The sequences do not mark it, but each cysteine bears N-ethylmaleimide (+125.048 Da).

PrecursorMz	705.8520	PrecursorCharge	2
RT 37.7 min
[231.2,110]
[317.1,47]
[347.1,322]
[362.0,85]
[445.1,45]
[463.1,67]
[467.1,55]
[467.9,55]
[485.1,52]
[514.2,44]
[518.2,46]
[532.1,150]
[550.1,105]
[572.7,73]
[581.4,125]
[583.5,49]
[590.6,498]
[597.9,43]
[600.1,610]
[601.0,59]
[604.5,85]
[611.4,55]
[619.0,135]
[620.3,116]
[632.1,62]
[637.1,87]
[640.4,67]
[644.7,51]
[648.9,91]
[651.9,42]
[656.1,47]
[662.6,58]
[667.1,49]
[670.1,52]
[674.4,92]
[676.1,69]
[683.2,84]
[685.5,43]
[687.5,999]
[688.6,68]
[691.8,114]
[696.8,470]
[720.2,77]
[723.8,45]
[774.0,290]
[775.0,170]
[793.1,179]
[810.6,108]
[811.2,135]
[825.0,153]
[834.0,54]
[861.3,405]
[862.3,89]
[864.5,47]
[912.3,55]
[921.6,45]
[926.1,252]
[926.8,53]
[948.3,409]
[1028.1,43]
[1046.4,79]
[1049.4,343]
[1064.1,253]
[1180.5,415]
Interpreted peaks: 231.2 b2 | 347.1 y3 | 362.0 b3 | 445.1 b4-18 | 463.1 b4 | 485.1 y5-18 | 532.1 b5-18 | 550.1 b5 | 590.6 y12^2 | 600.1 y6 | 601.0 y6 iso1 | 619.0 b6-18 | 637.1 b6 | 640.4 y13^2 | 687.5 y7 | 688.6 y7 iso1 | 696.8 precursor-18^2 | 793.1 b8-18 | 811.2 b8 | 861.3 y9 | 862.3 y9 iso1 | 948.3 y10 | 1046.4 b11-18 | 1049.4 y11 | 1064.1 b11 | 1180.5 y12
Proposed sequence: MVMTSSSSPGVSLK (confidence 99%)
Calculated mass: 1409.6894 Da; Error: +0.0 ppm; Matched intensity: 67%

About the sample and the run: The protease used was trypsin. Instrument and fragmentation method: Orbitrap Fusion Lumos, CID. Expect fragment mass errors of up to 0.5 m/z.